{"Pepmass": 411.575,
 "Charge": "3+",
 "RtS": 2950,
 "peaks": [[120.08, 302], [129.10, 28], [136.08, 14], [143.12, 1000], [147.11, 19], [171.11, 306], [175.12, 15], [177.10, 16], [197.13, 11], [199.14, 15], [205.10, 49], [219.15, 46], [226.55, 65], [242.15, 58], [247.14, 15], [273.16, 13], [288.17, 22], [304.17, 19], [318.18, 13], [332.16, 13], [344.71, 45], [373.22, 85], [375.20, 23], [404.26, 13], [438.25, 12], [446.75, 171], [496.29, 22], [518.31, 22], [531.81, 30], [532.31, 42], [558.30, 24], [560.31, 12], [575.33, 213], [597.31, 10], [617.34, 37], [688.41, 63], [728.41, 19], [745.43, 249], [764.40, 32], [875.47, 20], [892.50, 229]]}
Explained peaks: {"147.11": "y1", "404.26": "y3", "518.31": "y4", "575.33": "y5", "288.17": "y5^2+", "688.41": "y6", "344.71": "y6^2+", "745.43": "y7", "373.22": "y7^2+", "892.50": "y8", "446.75": "y8^2+", "496.29": "y9^2+", "531.81": "y10^2+", "171.11": "b2", "242.15": "b3", "129.10": "y1-18", "558.30": "y5-17", "728.41": "y7-17", "875.47": "y8-17", "143.12": "a2", "177.10": "int FG-28", "205.10": "int FG", "219.15": "int VF-28", "247.14": "int VF", "304.17": "int VFG", "318.18": "int AVF", "375.20": "int AVFG", "120.08": "imm F"}
Best match: GIAVFGLGNTRK (confidence 99%)
Mods: none; Formula: C55H93N17O15; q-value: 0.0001; Protein match: Hydrogenase, Fe-only (Ferpe_0862, H9UBT3); Organism: Fervidobacterium pennivorans; Precursor neutral mass: 1231.703 Da

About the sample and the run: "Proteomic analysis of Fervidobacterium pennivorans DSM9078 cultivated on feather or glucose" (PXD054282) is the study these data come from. Sampled organism(s): Fervidobacterium pennivorans DSM 9078. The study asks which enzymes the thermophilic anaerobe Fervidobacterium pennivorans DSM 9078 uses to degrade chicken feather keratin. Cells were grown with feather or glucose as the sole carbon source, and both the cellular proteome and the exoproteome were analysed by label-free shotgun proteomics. Sample details: strain: DSM 9078; genome: CP003260. Proteins were subjected to digestion with trypsin. Spectra from Orbitrap Exploris 480.